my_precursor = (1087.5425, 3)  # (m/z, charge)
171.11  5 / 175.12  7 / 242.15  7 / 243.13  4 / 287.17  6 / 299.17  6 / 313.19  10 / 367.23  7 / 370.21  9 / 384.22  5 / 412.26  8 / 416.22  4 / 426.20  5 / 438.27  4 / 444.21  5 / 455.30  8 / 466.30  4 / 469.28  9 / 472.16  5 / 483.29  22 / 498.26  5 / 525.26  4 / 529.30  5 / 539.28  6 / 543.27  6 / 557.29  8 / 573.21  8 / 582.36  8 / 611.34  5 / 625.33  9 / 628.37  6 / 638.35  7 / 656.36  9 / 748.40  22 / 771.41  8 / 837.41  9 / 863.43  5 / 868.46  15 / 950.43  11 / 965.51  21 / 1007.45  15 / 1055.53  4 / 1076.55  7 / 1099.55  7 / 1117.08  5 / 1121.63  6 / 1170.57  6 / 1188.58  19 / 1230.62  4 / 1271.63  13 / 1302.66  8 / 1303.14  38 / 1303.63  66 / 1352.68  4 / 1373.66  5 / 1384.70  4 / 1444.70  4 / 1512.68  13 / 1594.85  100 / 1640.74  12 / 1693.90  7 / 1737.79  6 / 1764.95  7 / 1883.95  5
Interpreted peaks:
a5 416.22
b5-H2O 426.20
b5 444.21
a6 529.30
b6-H2O 539.28
b6 557.29
a7 628.37
b7-H2O 638.35
b7 656.36
y7 771.41
y8 868.46
y9 965.51
y10-NH3 1076.55
y19++ 1117.08
y22++ 1303.14
y22++ isotope 1303.63
Peptide call: GSGIELVPC[+57.0215]DNLVDRIWQDQPPPPMEAVK (highly likely)
Modified residues: carbamidomethylation on C9 | Chemical formula: C143H226N38O45S2 | Theoretical neutral mass: 3259.6006 Da | Intensity explained: 32% | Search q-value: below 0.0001 | Source protein: Metallopeptidase, family M24 (SPO2857, Q5LPJ1) | Measured neutral mass: 3259.606 Da

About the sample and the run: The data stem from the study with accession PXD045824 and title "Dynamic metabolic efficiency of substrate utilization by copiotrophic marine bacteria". Species listed for the study: Alteromonas macleodii and Ruegeria pomeroyi DSS-3. Sample details: strain: DSS-3; material: cells; medium: glucose + acetate. Protein cleavage by trypsin. Instrument used: Orbitrap Fusion.